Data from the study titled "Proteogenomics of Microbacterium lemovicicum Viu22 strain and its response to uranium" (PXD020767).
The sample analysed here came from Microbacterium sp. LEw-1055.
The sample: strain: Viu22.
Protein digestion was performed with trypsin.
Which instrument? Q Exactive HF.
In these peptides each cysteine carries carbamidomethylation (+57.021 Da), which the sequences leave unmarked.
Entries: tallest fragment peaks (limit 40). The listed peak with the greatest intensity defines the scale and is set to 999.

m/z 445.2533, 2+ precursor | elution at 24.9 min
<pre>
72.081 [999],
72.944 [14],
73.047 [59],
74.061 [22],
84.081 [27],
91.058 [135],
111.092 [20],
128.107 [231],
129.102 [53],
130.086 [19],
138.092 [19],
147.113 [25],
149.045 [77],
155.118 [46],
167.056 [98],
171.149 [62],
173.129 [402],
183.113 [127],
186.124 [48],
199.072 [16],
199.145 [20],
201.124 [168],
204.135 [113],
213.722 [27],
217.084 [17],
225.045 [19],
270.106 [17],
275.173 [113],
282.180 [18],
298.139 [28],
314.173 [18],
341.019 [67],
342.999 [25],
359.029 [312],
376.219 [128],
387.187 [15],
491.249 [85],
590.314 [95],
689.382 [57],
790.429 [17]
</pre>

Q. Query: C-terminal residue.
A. Lysine [K].

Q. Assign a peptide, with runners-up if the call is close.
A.
* VTVVDTAGK	0.99

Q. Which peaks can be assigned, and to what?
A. 72.08: imm(V) | 74.06: imm(T) | 84.08: imm(K-NH3) | 129.10: y1-H2O | 130.09: y1-NH3 | 147.11: y1 | 171.15: VV-CO internal | 173.13: a2 | 183.11: b2-H2O | 186.12: y2-H2O | 199.07: DT-H2O internal | 199.15: VV internal | 201.12: b2 | 204.14: y2 | 217.08: DT internal | 275.17: y3 | 282.18: b3-H2O | 314.17: VVD internal | 376.22: y4 | 387.19: VDTA internal | 491.25: y5 | 590.31: y6 | 689.38: y7 | 790.43: y8

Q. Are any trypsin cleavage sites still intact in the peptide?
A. It has none.